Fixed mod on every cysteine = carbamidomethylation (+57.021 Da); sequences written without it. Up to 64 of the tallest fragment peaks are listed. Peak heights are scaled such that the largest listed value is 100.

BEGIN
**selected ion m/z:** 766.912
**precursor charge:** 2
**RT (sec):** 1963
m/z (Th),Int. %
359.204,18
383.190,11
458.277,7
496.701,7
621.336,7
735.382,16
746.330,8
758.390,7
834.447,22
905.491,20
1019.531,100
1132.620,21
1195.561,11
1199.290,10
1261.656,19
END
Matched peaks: 359.204 is y3+, 383.190 is b4-H2O+, 458.277 is y4+, 621.336 is y5+, 735.382 is y6+, 758.390 is precursor-NH3++, 834.447 is y7+, 905.491 is y8+, 1019.531 is y9+, 1132.620 is y10+, 1261.656 is b12+
What it could be:
1) VATEINAVNYVSPR - 0.99
PTMs: none; Calculated monoisotopic mass: 1531.7995 Da; Share of listed intensity explained: 87%; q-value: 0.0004; Protein: Photosystem II CP43 reaction center protein (psbC, P56778); Species: Arabidopsis thaliana; Neutral mass: 1531.809 Da; Residues whose order the peaks leave open: V1-E4, P13-R14

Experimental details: The sample comes from Arabidopsis thaliana. Recorded for this sample: strain: Col-0; time: 2.5 weeks growth; medium: soil, 16 hour photoperiod. Protein digestion was performed with trypsin. The instrument was Q Exactive.